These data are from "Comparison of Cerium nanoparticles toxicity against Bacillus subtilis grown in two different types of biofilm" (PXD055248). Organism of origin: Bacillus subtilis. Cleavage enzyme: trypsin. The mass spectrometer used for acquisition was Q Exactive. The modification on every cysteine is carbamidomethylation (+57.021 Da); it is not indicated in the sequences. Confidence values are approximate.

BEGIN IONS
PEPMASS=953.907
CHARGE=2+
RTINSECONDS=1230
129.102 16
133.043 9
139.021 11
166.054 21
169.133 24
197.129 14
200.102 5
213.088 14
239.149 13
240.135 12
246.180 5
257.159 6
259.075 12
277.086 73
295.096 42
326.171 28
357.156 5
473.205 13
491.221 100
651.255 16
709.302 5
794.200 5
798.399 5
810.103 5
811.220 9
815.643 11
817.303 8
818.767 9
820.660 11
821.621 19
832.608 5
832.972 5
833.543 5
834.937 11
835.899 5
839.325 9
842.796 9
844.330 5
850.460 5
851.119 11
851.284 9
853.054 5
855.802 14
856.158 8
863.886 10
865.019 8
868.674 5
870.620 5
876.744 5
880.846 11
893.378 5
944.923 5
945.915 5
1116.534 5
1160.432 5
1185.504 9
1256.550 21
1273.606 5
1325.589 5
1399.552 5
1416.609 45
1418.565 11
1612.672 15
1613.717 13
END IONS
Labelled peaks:
y1 +M[Oxidation]: 166.054
y2 +E: 295.096
y4 +PV: 491.221
y5 +C: 651.255
b2 +KQ: 257.159
b7: 798.399
b10 +EEE: 1185.504
b11 +A: 1256.550
b12 +C: 1416.609
y2-H2O: 277.086
y4-H2O: 473.205
b2-H2O: 239.149
b2-NH3: 240.135
b12-NH3: 1399.552
int PV-CO: 169.133
int PV: 197.129
int PVE: 326.171
immonium C(cam): 133.043
Likeliest peptide: KQPSDLEEEEACPVEM[Oxidation]
Certainty: fairly confident, 90%
Competing matches: -
Modifications: oxidation on M16; Intensity explained: 55%; Bond coverage: 7 of 15; Protein's organism: Bacillus subtilis; Precursor neutral mass: 1905.799 Da; Cleavage: one end was not made by the enzyme; Residues whose order the peaks leave open: K1-Q2, P3-E7, P13-V14